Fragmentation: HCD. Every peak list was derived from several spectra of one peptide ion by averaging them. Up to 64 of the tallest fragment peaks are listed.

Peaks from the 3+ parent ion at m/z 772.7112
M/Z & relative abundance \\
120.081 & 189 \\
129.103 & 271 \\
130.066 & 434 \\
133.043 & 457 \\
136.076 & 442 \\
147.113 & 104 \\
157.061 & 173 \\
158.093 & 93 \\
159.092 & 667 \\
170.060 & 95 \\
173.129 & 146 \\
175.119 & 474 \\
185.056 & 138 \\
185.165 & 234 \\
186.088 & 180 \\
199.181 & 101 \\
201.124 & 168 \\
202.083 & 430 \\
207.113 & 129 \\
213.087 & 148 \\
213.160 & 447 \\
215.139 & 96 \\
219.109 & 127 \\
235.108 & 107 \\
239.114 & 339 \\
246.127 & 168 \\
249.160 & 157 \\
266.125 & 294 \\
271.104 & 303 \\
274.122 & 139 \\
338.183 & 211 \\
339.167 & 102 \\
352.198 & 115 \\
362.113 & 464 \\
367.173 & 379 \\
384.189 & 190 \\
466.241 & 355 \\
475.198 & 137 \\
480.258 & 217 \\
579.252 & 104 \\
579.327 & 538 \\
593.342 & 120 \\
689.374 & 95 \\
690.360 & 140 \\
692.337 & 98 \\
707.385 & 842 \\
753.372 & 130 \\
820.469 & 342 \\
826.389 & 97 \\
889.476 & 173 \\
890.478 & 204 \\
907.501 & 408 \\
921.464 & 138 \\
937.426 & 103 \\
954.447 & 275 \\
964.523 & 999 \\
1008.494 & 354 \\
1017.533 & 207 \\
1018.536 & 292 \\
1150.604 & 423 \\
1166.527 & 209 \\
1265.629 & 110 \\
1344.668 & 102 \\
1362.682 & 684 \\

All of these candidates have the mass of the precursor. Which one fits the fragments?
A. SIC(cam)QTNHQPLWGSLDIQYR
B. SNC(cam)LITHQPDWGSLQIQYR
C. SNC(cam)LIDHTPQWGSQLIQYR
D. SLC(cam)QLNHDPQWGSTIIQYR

B fits best. Looking at matched b and y ions, we get 5 for A, 18 for B, 13 for C and 5 for D.

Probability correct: 99%
Labelled peaks: 964.523 [y8], 707.385 [y5], 1362.682 [y11], 159.092 [immonium W], 579.327 [y4], 175.119 [y1], 362.113 [b3], 133.043 [immonium C(cam)], 136.076 [immonium Y], 202.083 [b2], 1150.604 [y9], 907.501 [y7], 367.173 [internal-THQ], 466.241 [y3], 820.469 [y6], 239.114 [internal-TH], 266.125 [internal-HQ], 954.447 [b8], 480.258 [internal-ITHQ], 338.183 [y2], 1166.527 [b10], 890.478 [y7-NH3], 201.124 [internal-SL], 246.127 [internal-C(cam)L-CO], 213.087 [internal-PD], 173.129 [internal-SL-CO], 690.360 [y5-NH3], 274.122 [internal-C(cam)L], 921.464 [y15++], 185.056 [b2-NH3], 475.198 [b4], 352.198 [internal-ITH], 1265.629 [y10], 937.426 [b8-NH3], 1344.668 [y11-H2O], 826.389 [b7], 215.139 [internal-IT], 158.093 [y1-NH3]